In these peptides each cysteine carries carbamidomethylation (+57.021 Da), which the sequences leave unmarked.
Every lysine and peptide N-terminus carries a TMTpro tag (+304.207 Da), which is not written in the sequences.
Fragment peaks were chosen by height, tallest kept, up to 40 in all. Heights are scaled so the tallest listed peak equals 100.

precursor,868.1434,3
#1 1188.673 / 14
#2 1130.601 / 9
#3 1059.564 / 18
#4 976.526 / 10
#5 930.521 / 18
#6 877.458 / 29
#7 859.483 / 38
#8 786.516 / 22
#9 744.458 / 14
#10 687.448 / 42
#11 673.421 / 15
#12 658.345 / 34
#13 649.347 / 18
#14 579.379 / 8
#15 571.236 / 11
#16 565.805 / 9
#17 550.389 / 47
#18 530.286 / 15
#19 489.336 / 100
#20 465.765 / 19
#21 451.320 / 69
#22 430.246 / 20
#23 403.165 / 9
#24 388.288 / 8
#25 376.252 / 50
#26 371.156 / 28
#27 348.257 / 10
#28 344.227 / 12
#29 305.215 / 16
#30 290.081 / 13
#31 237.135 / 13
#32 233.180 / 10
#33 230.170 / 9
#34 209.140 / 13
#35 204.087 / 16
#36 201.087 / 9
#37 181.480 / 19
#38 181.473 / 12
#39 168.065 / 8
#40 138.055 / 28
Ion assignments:
| m/z | ion |
|---|---|
| 451.320 | y1 |
| 550.389 | y2 |
| 687.448 | y3 |
| 344.227 | y3²⁺ |
| 786.516 | y4 |
| 1188.673 | y7 |
| 376.252 | b1 |
| 489.336 | b2 |
| 673.421 | b4 |
| 744.458 | b5 |
| 859.483 | b6 |
| 930.521 | b7 |
| 1059.564 | b8 |
| 1130.601 | b9 |
| 348.257 | a1 |
| 201.087 | int AE |
| 209.140 | int VH-CO |
| 237.135 | int VH |
| 290.081 | int CE |
| 371.156 | int PSAD |
| 403.165 | int CEI |
| 571.236 | int PSADAE |
| 305.215 | cleaved tag |
Possible identities:
1. ALPSADAEANAVCEIVHVK, firm
PTMs: only the fixed ones
Chemical formula: C101[13C]14H190N26[15N]4O35S
Calculated mass: 2601.4082 Da
Precursor error: +0.1 ppm
Cleavages seen: 13 of 18
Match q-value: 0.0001
Protein's organism: Mus musculus
Measured neutral mass: 2601.408 Da
Residues the ladder does not order: P3-S4, N10-V12, C13-I15

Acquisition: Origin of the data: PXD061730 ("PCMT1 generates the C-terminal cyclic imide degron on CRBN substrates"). Species in the dataset: Homo sapiens and Mus musculus. Recorded for this sample: run type: fraction series; material: hippocampus; tmt channels: wild type and Crbn knockout mice (4 each); fraction: 7. Protease: trypsin. Instrument: Orbitrap Eclipse; fragmentation: HCD.